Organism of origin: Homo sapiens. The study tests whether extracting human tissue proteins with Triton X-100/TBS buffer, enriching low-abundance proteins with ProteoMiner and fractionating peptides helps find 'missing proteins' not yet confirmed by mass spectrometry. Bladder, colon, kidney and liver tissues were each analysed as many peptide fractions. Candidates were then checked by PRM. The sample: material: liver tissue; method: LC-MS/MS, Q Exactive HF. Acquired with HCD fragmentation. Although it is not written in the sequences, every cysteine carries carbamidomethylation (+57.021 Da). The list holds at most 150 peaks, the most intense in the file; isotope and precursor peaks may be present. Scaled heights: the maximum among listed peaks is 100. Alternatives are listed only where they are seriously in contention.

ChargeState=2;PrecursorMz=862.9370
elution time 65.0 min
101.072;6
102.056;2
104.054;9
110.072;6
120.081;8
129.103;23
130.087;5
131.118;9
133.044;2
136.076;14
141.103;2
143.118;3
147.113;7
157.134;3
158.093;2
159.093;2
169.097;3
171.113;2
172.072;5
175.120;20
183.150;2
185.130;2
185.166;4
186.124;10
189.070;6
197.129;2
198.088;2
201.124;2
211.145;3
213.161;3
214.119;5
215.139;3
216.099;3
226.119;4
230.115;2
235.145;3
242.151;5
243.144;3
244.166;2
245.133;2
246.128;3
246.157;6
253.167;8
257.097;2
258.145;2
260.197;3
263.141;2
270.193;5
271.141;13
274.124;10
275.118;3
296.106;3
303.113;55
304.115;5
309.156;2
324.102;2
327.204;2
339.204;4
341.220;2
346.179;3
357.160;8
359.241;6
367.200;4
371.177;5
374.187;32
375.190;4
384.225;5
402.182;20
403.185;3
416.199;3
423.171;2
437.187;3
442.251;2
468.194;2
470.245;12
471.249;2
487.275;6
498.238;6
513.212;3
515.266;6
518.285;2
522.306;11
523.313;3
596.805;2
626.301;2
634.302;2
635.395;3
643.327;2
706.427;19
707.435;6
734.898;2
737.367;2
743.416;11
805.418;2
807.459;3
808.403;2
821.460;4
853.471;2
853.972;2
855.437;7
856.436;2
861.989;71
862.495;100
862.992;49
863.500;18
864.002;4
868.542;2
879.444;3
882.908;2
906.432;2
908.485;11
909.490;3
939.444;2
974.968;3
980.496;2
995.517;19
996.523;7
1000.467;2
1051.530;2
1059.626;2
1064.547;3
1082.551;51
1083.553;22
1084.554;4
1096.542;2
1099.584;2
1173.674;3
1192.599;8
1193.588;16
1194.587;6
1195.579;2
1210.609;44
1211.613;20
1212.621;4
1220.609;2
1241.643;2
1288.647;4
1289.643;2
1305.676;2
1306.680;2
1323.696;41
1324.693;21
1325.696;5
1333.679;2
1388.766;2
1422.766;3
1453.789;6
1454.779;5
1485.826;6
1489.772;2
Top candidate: MGNVLQSSSDAIYLAR
Probability: 99%
Modified residues: none
Chemical formula: C73H121N21O25S
Calculated monoisotopic mass: 1723.8563 Da
Precursor mass error: +1.8 ppm
Protein: 3-ketoacyl-CoA thiolase, mitochondrial (ACAA2, P42765)
Position in protein: 56-71
Taxon: Homo sapiens
Assigned peaks: y1 at 175.120, y2 at 246.157, y3 at 359.241, y4 at 522.306, y5 at 635.395, y6 at 706.427, y7 at 821.460, y8 at 908.485, y9 at 995.517, y10 at 1082.551, y11 at 1210.609, y12 at 1323.696, y13 at 1422.766, b2 at 189.070, b3 at 303.113, b4 at 402.182, b5 at 515.266, b6 at 643.327, y1-17 at 158.093, y10-18 at 1064.547, y11-18 at 1192.599, y11-17 at 1193.588, y11-18^2 at 596.805, y12-18 at 1305.676, b5-17 at 498.238, b6-17 at 626.301, a3 at 275.118, a4 at 374.187, a5 at 487.275, int(AI-28) at 157.134, int(GN) at 172.072, int(AI) at 185.130, int(VL-28) at 185.166, int(NV-28) at 186.124, int(QS-18) at 198.088, int(VL) at 213.161, int(NV) at 214.119, int(QS) at 216.099, int(LQ) at 242.151, int(GNV) at 271.141, int(NVL) at 327.204, int(VLQ) at 341.220, int(GNVL) at 384.225, Imm-Q at 101.072, Imm-M at 104.054, Imm-Y at 136.076, b3 isotope at 304.115, a4 isotope at 375.190, b4 isotope at 403.185, y4 isotope at 523.313, y6 isotope at 707.435, y8 isotope at 909.490, y9 isotope at 996.523, y10 isotope at 1083.553, y10 2nd isotope at 1084.554, y11-17 isotope at 1194.587, y11 isotope at 1211.613, y11 2nd isotope at 1212.621, y12-18 isotope at 1306.680, y12 isotope at 1324.693, y12 2nd isotope at 1325.696